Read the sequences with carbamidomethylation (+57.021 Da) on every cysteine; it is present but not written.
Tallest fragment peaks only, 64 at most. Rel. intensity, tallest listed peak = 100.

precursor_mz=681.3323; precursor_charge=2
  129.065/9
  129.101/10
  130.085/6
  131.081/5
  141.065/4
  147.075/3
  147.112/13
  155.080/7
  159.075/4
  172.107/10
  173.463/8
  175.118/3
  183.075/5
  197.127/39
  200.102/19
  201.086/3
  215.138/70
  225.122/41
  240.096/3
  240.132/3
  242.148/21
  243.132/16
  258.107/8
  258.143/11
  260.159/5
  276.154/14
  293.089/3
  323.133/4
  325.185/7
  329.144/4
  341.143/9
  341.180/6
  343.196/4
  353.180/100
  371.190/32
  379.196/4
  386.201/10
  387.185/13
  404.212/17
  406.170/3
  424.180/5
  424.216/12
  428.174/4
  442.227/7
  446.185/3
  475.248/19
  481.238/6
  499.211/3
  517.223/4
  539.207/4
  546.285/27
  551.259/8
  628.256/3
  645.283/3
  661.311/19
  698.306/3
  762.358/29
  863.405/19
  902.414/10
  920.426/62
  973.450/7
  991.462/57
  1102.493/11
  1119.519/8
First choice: ELQAGTTDAAQEK - 99%
PTMs: none
Elemental formula: C55H92N16O24
Calculated mass: 1360.6470 Da
Cleavages seen: 11 of 12
Measured neutral mass: 1360.650 Da
Order not shown by the fragments: E1-L2
Fragment assignments: internal-AG = 129.065 | y1-H2O = 129.101 | y1-NH3 = 130.085 | internal-GT-CO = 131.081 | internal-GT-H2O = 141.065 | y1 = 147.112 | internal-GT = 159.075 | internal-QA-CO = 172.107 | internal-QA = 200.102 | a2 = 215.138 | b2-H2O = 225.122 | internal-QE-H2O = 240.096 | internal-LQ = 242.148 | b2 = 243.132 | internal-QE = 258.107 | y2-H2O = 258.143 | y2 = 276.154 | internal-AQE = 329.144 | a3 = 343.196 | b3-H2O = 353.180 | b3 = 371.190 | y3-H2O = 386.201 | y3-NH3 = 387.185 | y3 = 404.212 | b4-H2O = 424.216 | b4 = 442.227 | y4 = 475.248 | b5-H2O = 481.238 | y5 = 546.285 | y11-H2O 2+ = 551.259 | y6 = 661.311 | y7 = 762.358 | y8 = 863.405 | y9-H2O = 902.414 | y9 = 920.426 | y10-H2O = 973.450 | y10 = 991.462 | y11-NH3 = 1102.493 | y11 = 1119.519

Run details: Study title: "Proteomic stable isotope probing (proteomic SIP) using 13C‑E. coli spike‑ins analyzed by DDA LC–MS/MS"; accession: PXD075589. Sample conditions: organism: mouse gut microbiome with Escherichia coli spike-in; material: feces peptides spiked with E. coli peptides; treatment: 13C-labeled E. coli peptide spike-in; dose: 50 atom% 13C. Proteins were digested with trypsin. Acquisition details: instrument Orbitrap Fusion, fragmentation HCD.